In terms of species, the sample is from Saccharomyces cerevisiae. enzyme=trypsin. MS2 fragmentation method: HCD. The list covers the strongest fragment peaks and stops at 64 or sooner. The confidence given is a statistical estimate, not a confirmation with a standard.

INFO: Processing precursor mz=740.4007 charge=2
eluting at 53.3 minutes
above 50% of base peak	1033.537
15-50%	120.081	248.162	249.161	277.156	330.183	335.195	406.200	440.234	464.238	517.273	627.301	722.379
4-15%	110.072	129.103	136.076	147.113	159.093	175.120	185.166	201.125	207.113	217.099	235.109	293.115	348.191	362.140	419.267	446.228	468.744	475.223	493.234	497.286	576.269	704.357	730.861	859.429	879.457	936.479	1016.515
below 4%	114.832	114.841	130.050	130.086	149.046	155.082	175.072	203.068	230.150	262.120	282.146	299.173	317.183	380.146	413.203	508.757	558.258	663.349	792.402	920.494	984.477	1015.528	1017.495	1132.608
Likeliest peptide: FSLVPGPGNHWIR
Match probability: 0.99
Elemental formula: C70H102N20O16
Theoretical neutral mass: 1478.7783 Da
Error: +5.8 ppm
Intensity explained: 47%
Cleavages seen: 6 of 12
From protein: Mitochondrial chaperone BCS1 (BCS1, P32839)
Organism: Saccharomyces cerevisiae
Marked peaks: immonium H (110.07), immonium F (120.08), int(PG) (155.08), immonium W (159.09), y_1 (175.12), int(SL) (201.13), a_2 (207.11), b_2-H2O (217.10), b_2 (235.11), b_3-H2O (330.18), b_3 (348.19), y_7 2+ (440.23), y_8 2+ (468.74), y_9-NH3 2+ (508.76), y_9 2+ (517.27), y_7 (879.46), y_8 (936.48), y_9-NH3 (1016.52), y_9 (1033.54), y_10 (1132.61)